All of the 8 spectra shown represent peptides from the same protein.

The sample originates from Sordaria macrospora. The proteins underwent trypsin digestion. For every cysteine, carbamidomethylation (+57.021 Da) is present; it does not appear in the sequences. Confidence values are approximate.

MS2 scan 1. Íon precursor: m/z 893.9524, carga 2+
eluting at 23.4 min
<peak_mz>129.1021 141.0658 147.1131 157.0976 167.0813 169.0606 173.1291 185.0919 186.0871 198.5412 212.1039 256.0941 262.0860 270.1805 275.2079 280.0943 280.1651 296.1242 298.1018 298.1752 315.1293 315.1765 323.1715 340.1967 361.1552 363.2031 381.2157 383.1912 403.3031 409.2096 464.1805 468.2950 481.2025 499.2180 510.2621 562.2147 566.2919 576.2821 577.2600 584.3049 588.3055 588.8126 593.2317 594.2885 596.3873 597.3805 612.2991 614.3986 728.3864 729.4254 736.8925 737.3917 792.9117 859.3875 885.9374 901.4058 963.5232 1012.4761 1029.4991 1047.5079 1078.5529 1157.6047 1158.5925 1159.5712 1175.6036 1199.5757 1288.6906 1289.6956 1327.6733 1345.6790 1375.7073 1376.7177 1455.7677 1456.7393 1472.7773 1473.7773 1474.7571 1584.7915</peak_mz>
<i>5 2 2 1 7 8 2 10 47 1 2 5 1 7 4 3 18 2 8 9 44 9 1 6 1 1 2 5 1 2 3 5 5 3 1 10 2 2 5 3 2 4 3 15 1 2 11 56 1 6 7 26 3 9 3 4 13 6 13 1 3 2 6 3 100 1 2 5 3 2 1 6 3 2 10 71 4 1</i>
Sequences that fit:
#1 NAEPSIPDAYDPNKKK | 99%
Fragment matches: 1175.60 is y10+ | 614.40 is y5+ | 186.09 is b2+ | 315.13 is b3+ | 280.17 is int PSI-H2O | 594.29 is b6-H2O+ | 963.52 is y8+ | 612.30 is b6+ | 1472.78 is y13+ | 185.09 is int PS | 562.21 is int PDAYD | 298.18 is int PSI | 298.10 is b3-NH3+ | 169.06 is b2-NH3+ | 736.89 is y13++ | 167.08 is int PS-H2O | 729.43 is y6+ | 340.20 is int PNK | 481.20 is b5-H2O+ | 468.30 is int PNKK | 129.10 is y1-H2O+ | 275.21 is y2+ | 584.30 is a6+ | 499.22 is b5+ | 1078.55 is y9+ | 1157.60 is y10-H2O+ | 212.10 is int PN | 588.31 is y10++ | 1288.69 is y11+ | 147.11 is y1+ | 1375.71 is y12+ | 728.39 is y13-NH3++ | 1584.79 is y14-NH3+ | 403.30 is y3+ | 157.10 is int PS-CO

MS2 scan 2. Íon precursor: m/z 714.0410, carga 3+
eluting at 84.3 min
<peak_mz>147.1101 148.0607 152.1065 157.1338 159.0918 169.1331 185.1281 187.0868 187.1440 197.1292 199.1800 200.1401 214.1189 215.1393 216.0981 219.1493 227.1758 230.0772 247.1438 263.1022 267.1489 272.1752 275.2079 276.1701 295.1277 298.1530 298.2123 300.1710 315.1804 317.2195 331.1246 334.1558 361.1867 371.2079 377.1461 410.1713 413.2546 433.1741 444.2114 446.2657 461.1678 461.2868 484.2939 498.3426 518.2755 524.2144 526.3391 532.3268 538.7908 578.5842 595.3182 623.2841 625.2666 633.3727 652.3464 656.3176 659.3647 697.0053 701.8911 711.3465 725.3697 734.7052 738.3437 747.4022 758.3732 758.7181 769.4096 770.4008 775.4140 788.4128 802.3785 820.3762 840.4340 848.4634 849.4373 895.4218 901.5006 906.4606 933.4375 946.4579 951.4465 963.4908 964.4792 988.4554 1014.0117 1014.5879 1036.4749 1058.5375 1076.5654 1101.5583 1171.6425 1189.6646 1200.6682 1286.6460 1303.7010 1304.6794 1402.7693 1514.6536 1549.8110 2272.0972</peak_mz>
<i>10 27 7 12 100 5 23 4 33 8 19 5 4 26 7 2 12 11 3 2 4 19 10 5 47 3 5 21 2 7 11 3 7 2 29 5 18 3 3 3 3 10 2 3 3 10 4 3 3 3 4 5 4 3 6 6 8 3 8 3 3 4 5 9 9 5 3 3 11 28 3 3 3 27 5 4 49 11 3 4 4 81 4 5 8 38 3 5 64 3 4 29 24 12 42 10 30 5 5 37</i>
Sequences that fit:
#1 LTNDFFVNLLDTNTAWKK | 99%
Fragment matches: 159.09 is imm(W) | 963.49 is y8+ | 1076.57 is y9+ | 1303.70 is y11+ | 187.14 is a2+ | 1402.77 is y12+ | 377.15 is int NDF | 1189.66 is y10+ | 848.46 is y7+ | 215.14 is b2+ | 199.18 is int LL-CO | 227.18 is int LL | 331.12 is int TND | 230.08 is int ND | 906.46 is y15++ | 775.41 is y13++ | 461.29 is y3+ | 147.11 is y1+ | 524.21 is int NDFF | 275.21 is y2+ | 747.40 is y6+ | 701.89 is y12++ | 1014.01 is y17++ | 197.13 is b2-H2O+ | 361.19 is int FVN | 216.10 is int TN | 652.35 is y11++ | 1549.81 is y13+ | 738.34 is b6+ | 410.17 is int DFF | 1171.64 is y10-H2O+ | 214.12 is int VN | 946.46 is y8-NH3+ | 951.45 is b8+ | 633.37 is y5+ | 840.43 is y14-NH3++ | 247.14 is int FV | 532.33 is y4+ | 820.38 is b7-NH3+ | 538.79 is y9++ | 933.44 is b8-H2O+ | 444.21 is b4+ | 219.15 is int FV-CO | 263.10 is int DF | 315.18 is int WK

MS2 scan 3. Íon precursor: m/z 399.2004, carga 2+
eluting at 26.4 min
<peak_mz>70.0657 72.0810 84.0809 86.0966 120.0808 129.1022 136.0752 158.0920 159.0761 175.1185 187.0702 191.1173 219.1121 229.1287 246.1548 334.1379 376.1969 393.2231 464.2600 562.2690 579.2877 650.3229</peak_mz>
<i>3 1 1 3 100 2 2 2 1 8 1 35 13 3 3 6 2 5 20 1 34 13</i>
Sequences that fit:
#1 FADAFAR | 99%
Fragment matches: 120.08 is imm(F) | 191.12 is a2+ | 579.29 is y5+ | 464.26 is y4+ | 219.11 is b2+ | 650.32 is y6+ | 175.12 is y1+ | 334.14 is b3+ | 393.22 is y3+ | 229.13 is y2-NH3+ | 246.15 is y2+ | 376.20 is y3-NH3+ | 158.09 is y1-NH3+ | 187.07 is int AD | 159.08 is int AD-CO

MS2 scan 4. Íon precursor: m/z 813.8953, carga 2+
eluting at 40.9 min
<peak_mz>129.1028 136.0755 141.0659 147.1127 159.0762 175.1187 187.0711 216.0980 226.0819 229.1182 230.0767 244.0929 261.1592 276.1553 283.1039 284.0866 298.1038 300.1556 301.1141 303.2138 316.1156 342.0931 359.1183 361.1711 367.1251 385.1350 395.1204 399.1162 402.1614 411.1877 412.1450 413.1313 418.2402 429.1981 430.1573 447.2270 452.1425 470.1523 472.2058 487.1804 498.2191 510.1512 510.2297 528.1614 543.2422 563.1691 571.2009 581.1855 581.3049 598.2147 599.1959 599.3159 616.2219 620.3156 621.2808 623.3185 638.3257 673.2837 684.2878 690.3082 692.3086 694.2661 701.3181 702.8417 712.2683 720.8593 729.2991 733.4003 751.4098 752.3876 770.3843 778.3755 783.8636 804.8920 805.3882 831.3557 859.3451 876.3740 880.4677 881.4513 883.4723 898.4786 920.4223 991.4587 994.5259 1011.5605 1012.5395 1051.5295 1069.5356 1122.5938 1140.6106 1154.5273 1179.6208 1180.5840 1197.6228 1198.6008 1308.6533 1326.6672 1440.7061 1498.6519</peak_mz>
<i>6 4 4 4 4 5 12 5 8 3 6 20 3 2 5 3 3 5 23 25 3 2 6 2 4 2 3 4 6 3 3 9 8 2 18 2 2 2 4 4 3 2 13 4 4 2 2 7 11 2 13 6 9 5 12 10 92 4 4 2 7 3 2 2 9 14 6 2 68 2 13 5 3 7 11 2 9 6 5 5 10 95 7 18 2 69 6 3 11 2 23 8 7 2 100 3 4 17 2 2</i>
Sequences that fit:
#1 ADNEGELFIGYDRK | 99%
Fragment matches: 1197.62 is y10+ | 898.48 is y7+ | 638.33 is y5+ | 1011.56 is y8+ | 751.41 is y6+ | 303.21 is y2+ | 1140.61 is y9+ | 301.11 is b3+ | 244.09 is int NE | 430.16 is b4+ | 1326.67 is y11+ | 720.86 is y12++ | 599.20 is b6-NH3+ | 187.07 is b2+ | 581.30 is y4+ | 616.22 is b6+ | 859.35 is b8-NH3+ | 413.13 is b4-NH3+ | 418.24 is y3+ | 226.08 is int NE-H2O | 804.89 is precursor-H2O++ | 1179.62 is y10-H2O+ | 729.30 is b7+ | 359.12 is int DNE | 876.37 is b8+ | 402.16 is a4+ | 230.08 is int DN | 599.32 is y10++ | 129.10 is y1-H2O+ | 216.10 is int NE-CO | 283.10 is b3-H2O+ | 881.45 is y7-NH3+ | 620.32 is y5-H2O+ | 778.38 is y13++ | 300.16 is int GEL | 880.47 is y7-H2O+ | 1308.65 is y11-H2O+ | 487.18 is b5+ | 147.11 is y1+ | 136.08 is imm(Y) | 159.08 is a2+ | 316.12 is int EGE | 261.16 is int LF | 298.10 is int EGE-H2O | 284.09 is b3-NH3+ | 412.15 is b4-H2O+ | 598.21 is b6-H2O+ | 994.53 is y8-NH3+ | 1440.71 is y12+ | 470.15 is b5-NH3+ | 733.40 is y6-H2O+ | 447.23 is int GELF | 1122.59 is y9-H2O+ | 429.20 is int EGEL
Probably co-isolated: LDDQYADLASEEEK (2+, m/z 813.36): 229.12 is b2+ | 276.16 is y2+ | 472.21 is b4+ | 692.31 is y6+ | 805.39 is y7+ | 920.42 is y8+ | 991.46 is y9+ | 1154.53 is y10+

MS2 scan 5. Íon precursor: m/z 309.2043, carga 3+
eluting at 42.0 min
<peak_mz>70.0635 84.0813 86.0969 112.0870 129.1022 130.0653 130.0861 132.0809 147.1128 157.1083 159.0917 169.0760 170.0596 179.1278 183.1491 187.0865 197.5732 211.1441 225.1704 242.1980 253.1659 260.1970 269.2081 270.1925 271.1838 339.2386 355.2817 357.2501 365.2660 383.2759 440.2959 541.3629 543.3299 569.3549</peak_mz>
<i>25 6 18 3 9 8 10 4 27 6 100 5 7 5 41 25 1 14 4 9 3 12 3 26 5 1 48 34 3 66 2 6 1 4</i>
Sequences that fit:
#1 RLLWPIK | 99%
Fragment matches: 159.09 is imm(W) | 383.28 is b3+ | 355.28 is a3+ | 183.15 is int PI-CO | 357.25 is y3+ | 147.11 is y1+ | 270.19 is b2+ | 70.06 is imm(P) | 86.10 is imm(L/I) | 211.14 is int PI | 260.20 is y2+ | 130.09 is y1-NH3+ | 242.20 is a2+ | 129.10 is y1-H2O+ | 84.08 is imm(K-NH3) | 541.36 is a4+ | 179.13 is y3++ | 569.35 is b4+ | 365.27 is b3-H2O+ | 112.09 is imm(R-NH3) | 253.17 is b2-NH3+ | 543.33 is y4+ | 339.24 is y3-H2O+

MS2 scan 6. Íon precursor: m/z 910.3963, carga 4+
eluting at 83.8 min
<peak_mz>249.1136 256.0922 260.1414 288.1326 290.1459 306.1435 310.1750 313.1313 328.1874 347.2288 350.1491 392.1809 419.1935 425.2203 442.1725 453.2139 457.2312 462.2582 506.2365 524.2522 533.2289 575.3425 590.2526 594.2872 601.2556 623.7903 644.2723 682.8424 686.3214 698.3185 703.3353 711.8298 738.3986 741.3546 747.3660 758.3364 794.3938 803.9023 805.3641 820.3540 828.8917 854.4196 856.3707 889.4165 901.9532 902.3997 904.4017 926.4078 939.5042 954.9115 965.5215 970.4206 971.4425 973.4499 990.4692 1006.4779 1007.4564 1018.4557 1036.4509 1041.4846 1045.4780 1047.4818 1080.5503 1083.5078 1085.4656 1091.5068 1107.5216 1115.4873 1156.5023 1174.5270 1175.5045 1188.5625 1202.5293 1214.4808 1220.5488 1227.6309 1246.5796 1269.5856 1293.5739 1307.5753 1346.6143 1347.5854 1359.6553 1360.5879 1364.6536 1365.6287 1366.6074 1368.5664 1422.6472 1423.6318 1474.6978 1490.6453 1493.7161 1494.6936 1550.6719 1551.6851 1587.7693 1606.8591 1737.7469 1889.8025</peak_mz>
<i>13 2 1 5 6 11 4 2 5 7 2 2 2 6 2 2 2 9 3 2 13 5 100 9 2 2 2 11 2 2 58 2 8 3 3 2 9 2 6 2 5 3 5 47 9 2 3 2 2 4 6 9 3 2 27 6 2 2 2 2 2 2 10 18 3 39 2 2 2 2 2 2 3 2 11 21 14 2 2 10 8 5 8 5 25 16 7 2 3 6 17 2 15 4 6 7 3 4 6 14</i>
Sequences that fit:
#1 TFGFAGGRPDTWEADESTYWGSETTWLGNEDR | 99%
Fragment matches: 590.25 is y5+ | 703.34 is y6+ | 889.42 is y7+ | 1091.51 is y9+ | 990.47 is y8+ | 533.23 is y4+ | 1220.55 is y10+ | 306.14 is b3+ | 1307.58 is y11+ | 794.39 is b8+ | 1346.61 is y12-H2O+ | 1551.69 is y13+ M+1 | 1366.61 is b25-H2O++ | 1737.75 is b16+ | 425.22 is a4+ | 290.15 is y2+ | 1550.67 is y13+ | 1006.48 is b10+ | 288.13 is b3-H2O+ | 1347.59 is y12-NH3+ | 954.91 is b18-NH3++ | 1422.65 is b13+ | 1202.53 is y10-H2O+ | 506.24 is b5-H2O+ | 1107.52 is b11+ | 1036.45 is b19-NH3++ | 524.25 is b5+ | 686.32 is y6-NH3+ | 973.45 is y8-NH3+ | 711.83 is b13++ | 453.21 is b4+ | 419.19 is y3+ | 350.15 is int YW

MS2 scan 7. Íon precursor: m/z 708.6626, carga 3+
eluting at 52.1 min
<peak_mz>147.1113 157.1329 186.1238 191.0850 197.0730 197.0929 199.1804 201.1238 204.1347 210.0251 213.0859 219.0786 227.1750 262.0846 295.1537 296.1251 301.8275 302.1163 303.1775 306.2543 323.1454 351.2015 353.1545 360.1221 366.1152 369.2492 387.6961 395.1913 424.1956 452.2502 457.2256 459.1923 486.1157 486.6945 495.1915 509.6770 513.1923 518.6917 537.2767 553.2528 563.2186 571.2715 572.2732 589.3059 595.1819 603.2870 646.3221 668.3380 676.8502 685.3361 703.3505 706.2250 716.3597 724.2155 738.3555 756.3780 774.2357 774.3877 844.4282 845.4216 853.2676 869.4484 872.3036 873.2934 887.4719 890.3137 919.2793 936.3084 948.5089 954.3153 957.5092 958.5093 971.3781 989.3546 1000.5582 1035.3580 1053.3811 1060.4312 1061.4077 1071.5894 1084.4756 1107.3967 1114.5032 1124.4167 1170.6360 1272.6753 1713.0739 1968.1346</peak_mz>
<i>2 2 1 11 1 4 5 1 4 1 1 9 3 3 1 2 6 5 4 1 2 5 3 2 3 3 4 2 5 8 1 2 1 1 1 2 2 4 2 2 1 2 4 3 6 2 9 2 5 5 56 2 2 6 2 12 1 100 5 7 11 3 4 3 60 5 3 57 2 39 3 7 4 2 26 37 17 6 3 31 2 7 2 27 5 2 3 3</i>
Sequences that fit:
#1 M[Oxidation]AM[Oxidation]NDEETVALIAGGHTFGK | 99%
Fragment matches: 774.39 is y8+ | 887.47 is y9+ | 936.31 is b8-H2O+ | 703.35 is y7+ | 954.32 is b8+ | 1035.36 is b9-H2O+ | 1071.59 is y11+ | 1124.42 is b10+ | 1000.56 is y10+ | 1053.38 is b9+ | 756.38 is y8-H2O+ | 853.27 is b7+ | 191.09 is a2+ | 219.08 is b2+ | 646.32 is y6+ | 452.25 is y4+ | 1107.40 is b10-NH3+ | 595.18 is b5+ | 724.22 is b6+ | 351.20 is y3+ | 302.12 is b3-CH4SO+ | 685.34 is y7-H2O+ | 890.31 is b8-CH4SO+ | 199.18 is int LI-CO | 387.70 is y8++ | 204.13 is y2+ | 572.27 is y5-NH3+ | 589.31 is y5+ | 366.12 is b3+ | 869.45 is y9-H2O+ | 353.15 is int GGHT | 227.18 is int LI | 262.08 is int M[Oxidation]N | 369.25 is int ALIA | 323.15 is int AGGH | 147.11 is y1+ | 706.23 is b6-H2O+ | 186.12 is y2-H2O+ | 295.15 is y5++ | 201.12 is int TV

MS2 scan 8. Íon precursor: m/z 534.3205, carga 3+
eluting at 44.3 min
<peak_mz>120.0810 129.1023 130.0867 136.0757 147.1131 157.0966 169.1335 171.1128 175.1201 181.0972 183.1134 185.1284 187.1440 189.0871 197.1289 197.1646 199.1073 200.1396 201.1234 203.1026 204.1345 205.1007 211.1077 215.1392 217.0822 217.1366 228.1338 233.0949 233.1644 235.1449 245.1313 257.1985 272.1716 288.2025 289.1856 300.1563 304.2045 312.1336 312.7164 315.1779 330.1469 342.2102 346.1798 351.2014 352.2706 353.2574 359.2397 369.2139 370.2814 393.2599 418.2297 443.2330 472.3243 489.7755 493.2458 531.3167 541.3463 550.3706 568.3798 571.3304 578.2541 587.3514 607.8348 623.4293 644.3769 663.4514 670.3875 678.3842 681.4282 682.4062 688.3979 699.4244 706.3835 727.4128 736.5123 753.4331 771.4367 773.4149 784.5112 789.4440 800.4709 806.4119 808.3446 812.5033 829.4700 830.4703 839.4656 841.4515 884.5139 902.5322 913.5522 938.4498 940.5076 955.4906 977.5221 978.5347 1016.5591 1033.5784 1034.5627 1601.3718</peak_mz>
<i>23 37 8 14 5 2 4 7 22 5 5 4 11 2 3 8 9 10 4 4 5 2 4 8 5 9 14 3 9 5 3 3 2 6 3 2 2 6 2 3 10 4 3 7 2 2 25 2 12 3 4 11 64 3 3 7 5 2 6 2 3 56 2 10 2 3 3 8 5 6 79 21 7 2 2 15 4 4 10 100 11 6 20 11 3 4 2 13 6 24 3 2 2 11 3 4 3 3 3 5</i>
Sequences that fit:
#1 KKLPTMLTTDLALR | 99%
Fragment matches: 789.44 is y7+ | 688.40 is y6+ | 472.32 is y4+ | 587.35 is y5+ | 129.10 is b2++ | 359.24 is y3+ | 902.53 is y8+ | 175.12 is y1+ | 699.42 is b6+ | 370.28 is b3+ | 812.50 is b7+ | 443.23 is int LPTM | 187.14 is int LT-CO | 330.15 is int PTM | 784.51 is a7+ | 199.11 is int PT | 217.14 is int ML-CO | 215.14 is int LT | 171.11 is int PT-CO | 682.41 is b6-NH3+ | 884.51 is y8-H2O+ | 568.38 is b5+ | 288.20 is y2+ | 217.08 is int TD | 181.10 is int PT-H2O | 185.13 is int LA | 342.21 is y3-NH3+ | 203.10 is int TT | 771.44 is y7-H2O+ | 197.13 is int LT-H2O | 245.13 is int ML | 257.20 is b2+ | 233.09 is int TM | 1016.56 is y9-NH3+ | 913.55 is b8+ | 1033.58 is y9+ | 670.39 is y6-H2O+ | 346.18 is int TML | 189.09 is int TD-CO | 352.27 is b3-H2O+ | 550.37 is b5-H2O+ | 205.10 is int TM-CO | 607.83 is y11-NH3++ | 300.16 is int DLA | 353.26 is b3-NH3+

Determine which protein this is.
Catalase-peroxidase (katG, A0A8S8ZXI8).

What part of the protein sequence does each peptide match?
RLLWPIK (129-135), TFGFAGGRPDTWEADESTYWGSETTWLGNEDR (163-194), MAMNDEETVALIAGGHTFGK (227-246), NAEPSIPDAYDPNKKK (329-344), KKLPTMLTTDLALR (343-356), FADAFAR (375-381), LTNDFFVNLLDTNTAWKK (617-634), ADNEGELFIGYDRK (635-648).

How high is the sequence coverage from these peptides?
That is 126 of 716 residues, so 18%.